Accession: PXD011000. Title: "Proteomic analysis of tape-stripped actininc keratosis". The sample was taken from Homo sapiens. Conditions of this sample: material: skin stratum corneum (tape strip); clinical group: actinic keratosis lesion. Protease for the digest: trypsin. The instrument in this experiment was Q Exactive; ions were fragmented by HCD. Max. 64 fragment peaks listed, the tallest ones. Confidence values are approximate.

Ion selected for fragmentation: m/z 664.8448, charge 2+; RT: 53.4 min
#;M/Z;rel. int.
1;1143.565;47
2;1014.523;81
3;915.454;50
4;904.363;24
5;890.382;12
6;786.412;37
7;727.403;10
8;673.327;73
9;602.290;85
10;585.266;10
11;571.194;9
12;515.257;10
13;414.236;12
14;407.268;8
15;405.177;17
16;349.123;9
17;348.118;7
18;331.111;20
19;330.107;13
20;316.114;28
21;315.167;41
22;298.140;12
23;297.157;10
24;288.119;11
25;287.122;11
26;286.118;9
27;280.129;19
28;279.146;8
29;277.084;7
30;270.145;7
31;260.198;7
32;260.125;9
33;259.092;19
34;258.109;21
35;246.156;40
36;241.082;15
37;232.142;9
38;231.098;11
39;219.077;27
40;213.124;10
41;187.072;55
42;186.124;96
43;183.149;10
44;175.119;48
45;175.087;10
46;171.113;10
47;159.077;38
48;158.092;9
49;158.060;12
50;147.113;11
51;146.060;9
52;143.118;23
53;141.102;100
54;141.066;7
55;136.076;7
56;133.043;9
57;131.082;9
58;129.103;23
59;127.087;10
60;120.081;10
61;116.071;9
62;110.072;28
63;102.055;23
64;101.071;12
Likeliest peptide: [Carbamidomethyl]-KEVELAPGASDR
Conf.: good, 85%
PTMs: carbamidomethylation on the N-terminus
Backbone bonds with an ion: 7 of 11
Protein match: Protein-glutamine gamma-glutamyltransferase K (TGM1, P22735)
Order not shown by the fragments: P7-D11
Assigned peaks:
y1 175.119
y6 602.290
y7 673.327
y8 786.412
y9 915.454
y10 1014.523
y11 1143.565
b1 186.124
b2 315.167
b3 414.236
b6 727.403
y1-NH3 158.092
y6-NH3 585.266
b2-H2O 297.157
b2-NH3 298.140
internal AS-CO 131.082
internal AS-H2O 141.066
internal AS 159.077
imm. E 102.055